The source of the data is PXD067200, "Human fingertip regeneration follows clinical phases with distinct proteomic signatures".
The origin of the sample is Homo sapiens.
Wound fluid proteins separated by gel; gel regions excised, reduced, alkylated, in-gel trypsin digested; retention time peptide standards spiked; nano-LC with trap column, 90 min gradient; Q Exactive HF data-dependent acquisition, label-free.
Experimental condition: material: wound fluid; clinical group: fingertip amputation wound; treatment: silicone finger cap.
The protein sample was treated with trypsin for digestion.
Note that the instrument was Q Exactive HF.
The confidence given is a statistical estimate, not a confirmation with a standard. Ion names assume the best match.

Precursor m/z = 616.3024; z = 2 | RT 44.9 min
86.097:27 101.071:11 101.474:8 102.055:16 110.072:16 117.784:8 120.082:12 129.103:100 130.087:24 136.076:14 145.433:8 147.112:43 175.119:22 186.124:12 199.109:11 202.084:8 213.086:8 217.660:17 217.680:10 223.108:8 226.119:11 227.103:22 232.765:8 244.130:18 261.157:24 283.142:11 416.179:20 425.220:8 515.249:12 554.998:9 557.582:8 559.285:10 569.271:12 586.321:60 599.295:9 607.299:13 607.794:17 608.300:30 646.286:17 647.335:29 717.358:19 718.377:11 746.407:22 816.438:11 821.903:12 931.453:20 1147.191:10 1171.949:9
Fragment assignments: {"147.112": "y(1) +K", "261.157": "y(2) +N", "586.321": "y(5) +PEV", "717.358": "y(6) +M", "816.438": "y(7) +V", "931.453": "y(8) +D", "416.179": "b(4)", "515.249": "b(5) +V", "646.286": "b(6) +M", "129.103": "y(1)-H2O", "130.087": "y(1)-NH3", "244.130": "y(2)-NH3", "283.142": "b(3)-H2O", "607.299": "precursor-H2O^2+", "607.794": "precursor-NH3^2+", "102.055": "imm(E)"}
Proposed peptide: DGKDVMPEVNK, firm
Modified residues: none
Chemical formula: C51H86N14O19S
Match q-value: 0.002
Protein match: Glucose-6-phosphate isomerase (GPI, P06744)
Measured neutral mass: 1230.590 Da